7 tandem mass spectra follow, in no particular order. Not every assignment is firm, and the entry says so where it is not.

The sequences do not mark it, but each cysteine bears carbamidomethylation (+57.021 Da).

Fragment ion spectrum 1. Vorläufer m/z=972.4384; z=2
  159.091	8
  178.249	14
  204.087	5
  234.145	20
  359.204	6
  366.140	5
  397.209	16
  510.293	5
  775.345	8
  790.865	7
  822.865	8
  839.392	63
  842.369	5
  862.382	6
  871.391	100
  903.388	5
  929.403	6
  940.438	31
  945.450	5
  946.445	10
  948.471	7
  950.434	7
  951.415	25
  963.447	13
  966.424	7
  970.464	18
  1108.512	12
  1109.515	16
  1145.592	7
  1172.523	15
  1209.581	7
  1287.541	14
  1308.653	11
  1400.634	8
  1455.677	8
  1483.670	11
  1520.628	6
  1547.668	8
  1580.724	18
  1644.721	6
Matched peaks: -
What it could be: unidentified

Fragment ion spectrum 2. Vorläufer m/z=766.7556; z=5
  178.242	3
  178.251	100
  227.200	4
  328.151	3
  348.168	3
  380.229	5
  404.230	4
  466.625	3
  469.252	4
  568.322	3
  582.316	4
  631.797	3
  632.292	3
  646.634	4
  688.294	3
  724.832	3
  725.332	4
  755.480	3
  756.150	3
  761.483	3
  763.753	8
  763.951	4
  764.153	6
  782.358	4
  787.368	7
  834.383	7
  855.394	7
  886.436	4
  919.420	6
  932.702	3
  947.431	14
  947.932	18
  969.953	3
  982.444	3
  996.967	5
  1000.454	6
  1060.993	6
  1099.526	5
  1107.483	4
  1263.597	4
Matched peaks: -
What it could be: none found

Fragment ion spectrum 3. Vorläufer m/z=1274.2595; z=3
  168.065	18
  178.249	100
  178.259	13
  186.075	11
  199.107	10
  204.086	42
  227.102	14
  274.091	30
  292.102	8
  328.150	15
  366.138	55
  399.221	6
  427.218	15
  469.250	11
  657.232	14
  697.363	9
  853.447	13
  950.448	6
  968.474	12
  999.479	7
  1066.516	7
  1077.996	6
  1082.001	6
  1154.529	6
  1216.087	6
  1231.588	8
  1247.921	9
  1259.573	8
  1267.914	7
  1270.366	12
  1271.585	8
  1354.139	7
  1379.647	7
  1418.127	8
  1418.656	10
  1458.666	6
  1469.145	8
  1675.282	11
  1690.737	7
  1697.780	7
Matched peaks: y4 at 469.250; y6 at 697.363; y8 at 853.447; y9 at 968.474; y18(2+) at 1082.001; y24(2+) at 1418.656; y29(2+) at 1697.780; b2 at 199.107; b3 at 328.150; b4 at 427.218; y21-17(2+) at 1259.573; a4 at 399.221
What it could be:
1) TPEVTCVVVDVSQEDPEVQFNW(diox)YVDGVEVHNAK, outside chance, 30%
2) anything else, favoured, 70%

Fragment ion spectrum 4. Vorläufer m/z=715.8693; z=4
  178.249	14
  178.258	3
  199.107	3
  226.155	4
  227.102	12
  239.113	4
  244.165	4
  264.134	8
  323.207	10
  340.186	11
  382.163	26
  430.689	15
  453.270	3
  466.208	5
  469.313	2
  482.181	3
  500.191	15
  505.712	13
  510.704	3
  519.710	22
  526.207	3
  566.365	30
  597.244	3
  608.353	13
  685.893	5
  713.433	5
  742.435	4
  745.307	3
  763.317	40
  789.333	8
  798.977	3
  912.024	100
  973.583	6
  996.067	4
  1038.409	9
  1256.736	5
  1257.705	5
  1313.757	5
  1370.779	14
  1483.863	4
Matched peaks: y2 at 244.165; y4 at 469.313; y5 at 566.365; y6 at 713.433; y8 at 973.583; y11 at 1256.736; y12 at 1313.757; y13 at 1370.779; y13(2+) at 685.893; y14 at 1483.863; y14(2+) at 742.435; y15(2+) at 798.977; y17(2+) at 912.024; y17(3+) at 608.353; y19(2+) at 996.067; b2 at 239.113; b4 at 500.191; b5 at 597.244; b9 at 1038.409; b9(2+) at 519.710; y2-18 at 226.155; b4-18 at 482.181; b9-18(2+) at 510.704; internal PE-28 at 199.107; internal PE at 227.102; internal PPK at 323.207; internal PEL at 340.186; internal PELL at 453.270
What it could be:
1) THTCPP(ox)CPAPELLGGPSVFLFPPKPK, uncertain, 60%
2) THTCPPCP(ox)APELLGGPSVFLFPPKPK, outside chance, 10%
3) THTCP(ox)PCPAPELLGGPSVFLFPPKPK, outside chance, 5%
4) anything else, outside chance, 25%

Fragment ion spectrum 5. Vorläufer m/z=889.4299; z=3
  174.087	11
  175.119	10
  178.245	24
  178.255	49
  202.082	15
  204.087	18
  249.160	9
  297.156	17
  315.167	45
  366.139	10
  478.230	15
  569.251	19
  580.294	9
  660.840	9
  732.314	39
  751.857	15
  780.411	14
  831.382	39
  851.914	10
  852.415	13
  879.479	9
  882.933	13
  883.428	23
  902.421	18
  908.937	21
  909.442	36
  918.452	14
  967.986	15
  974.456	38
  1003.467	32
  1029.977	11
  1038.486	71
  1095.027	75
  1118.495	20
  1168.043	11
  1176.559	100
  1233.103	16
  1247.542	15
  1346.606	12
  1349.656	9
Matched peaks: y1 at 175.119; y4 at 569.251; y5 at 732.314; y6 at 831.382; y7 at 902.421; y8 at 1003.467; y9 at 1118.495; y10 at 1247.542; b15(2+) at 882.933; b16(2+) at 918.452; b17(2+) at 967.986; b16-18(2+) at 909.442; precursor-18(3+) at 883.428; internal NSL-18 at 297.156; internal NSL at 315.167
What it could be:
1) NTLYLQMNSLR(me)AEDTAVYYCAR, outside chance, 25%
2) NTLYLQMNSLRAE(me)DTAVYYCAR, outside chance, 10%
3) anything else, favoured, 65%

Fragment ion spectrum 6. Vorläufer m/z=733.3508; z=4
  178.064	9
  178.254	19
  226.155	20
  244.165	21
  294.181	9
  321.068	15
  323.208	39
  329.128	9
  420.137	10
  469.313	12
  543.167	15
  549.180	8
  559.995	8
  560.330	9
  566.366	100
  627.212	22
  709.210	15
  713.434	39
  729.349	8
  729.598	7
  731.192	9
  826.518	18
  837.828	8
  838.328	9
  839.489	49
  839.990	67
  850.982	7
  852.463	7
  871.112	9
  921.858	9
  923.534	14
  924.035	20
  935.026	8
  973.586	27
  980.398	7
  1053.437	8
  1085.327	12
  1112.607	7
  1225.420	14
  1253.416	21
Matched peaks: y2 at 244.165; y4 at 469.313; y5 at 566.366; y6 at 713.434; y7 at 826.518; y8 at 973.586; y16(2+) at 839.489; y16(3+) at 559.995; y18(2+) at 923.534; b2 at 321.068; b3 at 420.137; b5 at 731.192; b8 at 1085.327; b10 at 1253.416; y2-18 at 226.155; a10 at 1225.420; internal PPV at 294.181; internal PPK at 323.208; internal CPA at 329.128; y16(3+)+i at 560.330; y16(2+)+i at 839.990; y18(2+)+i at 924.035
What it could be:
1) CCVECPPCPAPPVAGPSVFLFPPKPK with a sodium ion in place of a proton (+21.982 Da); the site is not settled, uncertain, 40%
2) anything else, uncertain, 60%

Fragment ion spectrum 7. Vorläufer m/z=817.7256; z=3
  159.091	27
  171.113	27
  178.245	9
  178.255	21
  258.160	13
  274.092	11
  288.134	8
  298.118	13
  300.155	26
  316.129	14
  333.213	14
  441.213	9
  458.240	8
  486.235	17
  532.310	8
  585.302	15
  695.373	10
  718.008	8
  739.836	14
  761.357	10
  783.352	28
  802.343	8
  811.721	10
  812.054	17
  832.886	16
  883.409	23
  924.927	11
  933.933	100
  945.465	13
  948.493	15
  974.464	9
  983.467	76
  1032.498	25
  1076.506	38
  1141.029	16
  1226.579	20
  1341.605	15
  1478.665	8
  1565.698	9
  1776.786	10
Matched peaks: y3 at 333.213; y17(2+) at 933.933; y18(2+) at 983.467; y19(2+) at 1076.506; y19(3+) at 718.008; y20(2+) at 1141.029; b2 at 171.113; b3 at 300.155; b4 at 486.235; b5 at 585.302; y17-18(2+) at 924.927; y18-18(2+) at 974.464; a4 at 458.240; precursor-18(3+) at 811.721; precursor-17(3+) at 812.054; internal EW-28 at 288.134; internal EW-18 at 298.118; internal EW at 316.129; Imm-W at 159.091
What it could be:
1) GLEWVSGVSW(ox)NGSRTHYADSVK, outside chance, 30%
2) anything else, favoured, 70%

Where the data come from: Species of origin: Homo sapiens. Peptides were produced with trypsin as the protease. Peptides were fragmented with HCD and the spectra were recorded on Orbitrap Fusion Lumos.